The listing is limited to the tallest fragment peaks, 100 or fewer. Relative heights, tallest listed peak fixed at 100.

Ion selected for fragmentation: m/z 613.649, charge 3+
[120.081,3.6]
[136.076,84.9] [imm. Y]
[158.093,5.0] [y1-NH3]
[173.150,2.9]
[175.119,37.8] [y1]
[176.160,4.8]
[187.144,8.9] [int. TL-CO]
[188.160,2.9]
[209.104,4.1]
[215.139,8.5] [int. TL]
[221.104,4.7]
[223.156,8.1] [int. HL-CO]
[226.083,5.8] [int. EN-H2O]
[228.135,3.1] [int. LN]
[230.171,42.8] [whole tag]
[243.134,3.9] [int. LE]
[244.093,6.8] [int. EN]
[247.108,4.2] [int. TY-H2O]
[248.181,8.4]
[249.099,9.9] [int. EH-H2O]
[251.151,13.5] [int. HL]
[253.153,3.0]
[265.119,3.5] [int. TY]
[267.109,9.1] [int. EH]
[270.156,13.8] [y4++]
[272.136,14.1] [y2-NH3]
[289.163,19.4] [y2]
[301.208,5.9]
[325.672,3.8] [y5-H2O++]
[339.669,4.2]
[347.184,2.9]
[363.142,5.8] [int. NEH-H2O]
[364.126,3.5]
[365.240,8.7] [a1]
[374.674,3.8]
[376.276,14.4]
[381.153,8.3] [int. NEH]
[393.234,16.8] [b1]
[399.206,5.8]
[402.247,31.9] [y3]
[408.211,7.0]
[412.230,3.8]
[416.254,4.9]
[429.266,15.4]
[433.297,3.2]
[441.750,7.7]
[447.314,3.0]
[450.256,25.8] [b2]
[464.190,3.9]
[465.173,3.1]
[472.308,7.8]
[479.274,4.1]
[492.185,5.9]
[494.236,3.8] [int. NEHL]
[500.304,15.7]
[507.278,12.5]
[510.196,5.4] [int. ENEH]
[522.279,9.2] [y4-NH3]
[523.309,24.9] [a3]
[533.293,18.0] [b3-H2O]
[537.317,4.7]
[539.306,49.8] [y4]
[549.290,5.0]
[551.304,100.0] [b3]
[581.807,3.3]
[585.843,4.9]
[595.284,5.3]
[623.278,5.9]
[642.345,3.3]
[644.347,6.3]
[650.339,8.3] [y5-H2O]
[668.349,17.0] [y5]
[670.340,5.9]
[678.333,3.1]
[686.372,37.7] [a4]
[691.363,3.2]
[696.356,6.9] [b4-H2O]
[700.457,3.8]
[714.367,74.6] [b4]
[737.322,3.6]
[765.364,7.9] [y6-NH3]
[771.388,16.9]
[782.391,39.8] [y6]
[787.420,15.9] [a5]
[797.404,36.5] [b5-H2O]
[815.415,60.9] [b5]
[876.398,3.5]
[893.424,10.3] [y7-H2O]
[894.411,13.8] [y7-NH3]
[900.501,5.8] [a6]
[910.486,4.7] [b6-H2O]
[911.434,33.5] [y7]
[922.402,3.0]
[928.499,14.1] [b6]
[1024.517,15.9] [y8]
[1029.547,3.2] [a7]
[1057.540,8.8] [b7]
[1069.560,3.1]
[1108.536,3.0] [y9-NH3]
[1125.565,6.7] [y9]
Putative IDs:
1. (tmt)-YGTYTLENEHLNR (prob. 99%)
PTMs: a TMT 6/10/11-plex tag on the N-terminus | Molecular formula: C78[13C]4H124N21[15N]O26 | Intensity explained: 80% | Species: Mus musculus

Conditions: Sample origin: Mus musculus. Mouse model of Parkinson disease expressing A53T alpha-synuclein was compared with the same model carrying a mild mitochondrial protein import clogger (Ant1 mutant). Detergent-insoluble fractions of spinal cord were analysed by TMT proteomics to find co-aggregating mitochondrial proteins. Recorded for this sample: material: spinal cord, Triton X-100 insoluble fraction; extract: 0.5% Triton X-100 insoluble fraction. Digested with trypsin. MS/MS acquired on Orbitrap Fusion Lumos.